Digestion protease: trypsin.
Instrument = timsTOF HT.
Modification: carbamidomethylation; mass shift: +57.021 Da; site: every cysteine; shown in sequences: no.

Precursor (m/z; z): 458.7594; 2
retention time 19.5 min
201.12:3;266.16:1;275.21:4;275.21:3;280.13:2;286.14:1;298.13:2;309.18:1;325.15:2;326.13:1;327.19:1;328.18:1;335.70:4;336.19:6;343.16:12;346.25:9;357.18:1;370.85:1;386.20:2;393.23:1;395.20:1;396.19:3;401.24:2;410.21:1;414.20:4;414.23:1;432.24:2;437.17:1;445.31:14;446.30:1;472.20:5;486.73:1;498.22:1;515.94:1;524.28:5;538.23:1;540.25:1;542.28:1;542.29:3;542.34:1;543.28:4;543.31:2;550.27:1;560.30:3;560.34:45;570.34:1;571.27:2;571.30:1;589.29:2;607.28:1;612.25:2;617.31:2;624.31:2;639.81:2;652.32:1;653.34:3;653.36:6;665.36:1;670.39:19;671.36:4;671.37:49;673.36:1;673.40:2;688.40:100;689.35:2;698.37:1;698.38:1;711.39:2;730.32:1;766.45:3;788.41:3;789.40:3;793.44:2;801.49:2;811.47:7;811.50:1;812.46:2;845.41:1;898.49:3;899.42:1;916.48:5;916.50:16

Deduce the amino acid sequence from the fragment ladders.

Precursor at m/z 458.7594 and 2+, hence neutral mass 915.504 Da.

y series, read from the C-terminus, beginning at water plus a proton (19.018):
y2 275.21: +256.19 = possibly K + K
y3 346.25: +71.04 = A
y4 445.31: +99.06 = V
y5 560.34: +115.03 = D
y6 688.40: +128.06 = Q
y7 801.49: +113.09 = L/I
From the last y ion up to MH+: 115.02 = D

b-ion series, N-terminus onward, starting at 1.007 (a proton):
b(n) 357.18: +356.17 = an unassigned stretch
b(n) 472.20: +115.02 = D
b(n) 571.27: +99.07 = V
What remains between the final b ion and the whole peptide (MH+, less water)? 327.23 = an unassigned stretch

These singly charged ions give only part of the sequence: DLQDVA<gap 256.19>. L is written for L/I.

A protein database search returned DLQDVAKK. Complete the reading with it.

Gap 256.19 -> KK (256.190)
Whole peptide: calculated 915.503 Da, measured 915.504.

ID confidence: 99%
Explained peaks:
275.21: y2
346.25: y3
445.31: y4
560.34: y5
688.40: y6
801.49: y7
357.18: b3
472.20: b4
571.27: b5
543.31: y5-NH3
670.39: y6-H2O
671.37: y6-NH3
335.70: y6-H2O^2+
336.19: y6-NH3^2+
201.12: a2
543.28: a5
916.50: precursor
286.14: internal DVA
343.16: internal QDV
414.20: internal QDVA
414.23: internal DVAK